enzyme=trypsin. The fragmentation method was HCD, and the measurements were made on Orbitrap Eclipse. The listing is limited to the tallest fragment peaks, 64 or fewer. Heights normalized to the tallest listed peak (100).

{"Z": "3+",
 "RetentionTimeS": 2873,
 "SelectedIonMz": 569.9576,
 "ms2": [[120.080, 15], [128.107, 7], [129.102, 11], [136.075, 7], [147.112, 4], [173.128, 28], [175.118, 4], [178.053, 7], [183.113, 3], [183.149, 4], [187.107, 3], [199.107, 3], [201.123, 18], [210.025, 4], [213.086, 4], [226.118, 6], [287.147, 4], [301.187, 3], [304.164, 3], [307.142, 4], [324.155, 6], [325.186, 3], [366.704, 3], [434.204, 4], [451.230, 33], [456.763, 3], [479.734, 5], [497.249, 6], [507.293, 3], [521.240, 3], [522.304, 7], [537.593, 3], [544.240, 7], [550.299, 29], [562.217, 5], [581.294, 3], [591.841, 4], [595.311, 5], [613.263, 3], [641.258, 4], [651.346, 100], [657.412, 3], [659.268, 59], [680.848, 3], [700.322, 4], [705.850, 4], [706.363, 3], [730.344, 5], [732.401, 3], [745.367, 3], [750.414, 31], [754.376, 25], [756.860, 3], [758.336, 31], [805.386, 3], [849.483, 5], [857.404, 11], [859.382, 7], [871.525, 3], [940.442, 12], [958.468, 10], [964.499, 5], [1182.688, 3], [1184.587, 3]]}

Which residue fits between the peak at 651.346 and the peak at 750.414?
Gap: 99.068 | Match: valine (V) | Residue mass: 99.068

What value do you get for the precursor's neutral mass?
1706.851 Da, calculated as (m/z − 1.00728) × 3.

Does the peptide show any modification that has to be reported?
Nope.

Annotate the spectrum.
304.164 is y2 | 451.230 is y3 | 226.118 is y3++ | 550.299 is y4 | 651.346 is y5 | 750.414 is y6 | 849.483 is y7 | 964.499 is y8 | 1184.587 is y10 | 705.850 is y12++ | 754.376 is y13++ | 201.123 is b2 | 581.294 is b6 | 859.382 is b8 | 434.204 is y3-NH3 | 732.401 is y6-H2O | 366.704 is y6-H2O++ | 745.367 is y13-H2O++ | 183.113 is b2-H2O | 940.442 is b9-H2O | 173.128 is a2 | 199.107 is internal TP | 324.155 is internal PPE | 544.240 is internal PPEGY | 562.217 is internal PEGYD | 659.268 is internal PPEGYD | 120.080 is immonium F | 136.075 is immonium Y

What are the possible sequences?
VTPPEGYDVVTVFRE, very strong

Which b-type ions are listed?
b2, b6 and b8.